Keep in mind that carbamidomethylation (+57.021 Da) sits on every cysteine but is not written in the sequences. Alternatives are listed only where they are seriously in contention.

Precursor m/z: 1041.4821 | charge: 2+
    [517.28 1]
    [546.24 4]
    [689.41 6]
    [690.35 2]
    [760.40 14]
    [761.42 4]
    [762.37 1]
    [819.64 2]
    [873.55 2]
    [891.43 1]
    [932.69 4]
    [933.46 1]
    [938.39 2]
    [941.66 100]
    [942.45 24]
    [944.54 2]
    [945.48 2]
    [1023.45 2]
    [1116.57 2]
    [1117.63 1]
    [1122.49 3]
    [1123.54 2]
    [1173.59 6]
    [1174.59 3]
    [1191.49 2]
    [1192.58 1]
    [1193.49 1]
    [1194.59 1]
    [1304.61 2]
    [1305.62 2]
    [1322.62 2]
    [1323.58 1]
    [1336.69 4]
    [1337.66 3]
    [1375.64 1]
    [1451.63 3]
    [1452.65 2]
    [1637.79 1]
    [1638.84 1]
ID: SIPFWDYGGDAIAGDDNIR [99%]
Modifications: none | Mass error: +0.3 ppm | Matched intensity: 77% | Backbone bonds with an ion: 9 of 18 | Neutral mass: 2080.950 Da
Annotation:
y4: 517.28
y6: 689.41
y7: 760.40
y8: 873.55
y9: 944.54
y12: 1173.59
y13: 1336.69
y14: 1451.63
y17(2+): 941.66
b12: 1322.62
y17-H2O(2+): 932.69
b7-H2O: 891.43
b12-H2O: 1304.61
b12-NH3: 1305.62
b13-H2O: 1375.64
y6 iso1: 690.35
y7 iso1: 761.42
y9 iso1: 945.48
y12 iso1: 1174.59
b12 iso1: 1323.58
y13 iso1: 1337.66
y14 iso1: 1452.65

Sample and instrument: Organism of origin: Magallana gigas. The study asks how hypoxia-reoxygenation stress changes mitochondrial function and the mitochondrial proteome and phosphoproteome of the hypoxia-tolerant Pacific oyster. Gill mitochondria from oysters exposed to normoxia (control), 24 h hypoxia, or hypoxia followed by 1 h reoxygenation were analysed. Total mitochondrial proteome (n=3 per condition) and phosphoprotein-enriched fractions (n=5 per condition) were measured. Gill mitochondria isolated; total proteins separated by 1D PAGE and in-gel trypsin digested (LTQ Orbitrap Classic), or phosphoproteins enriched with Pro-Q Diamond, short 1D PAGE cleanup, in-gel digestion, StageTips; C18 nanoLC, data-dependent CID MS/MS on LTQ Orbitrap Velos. Proteolytic enzyme: trypsin. The fragment scans are low resolution (about ±0.5 m/z).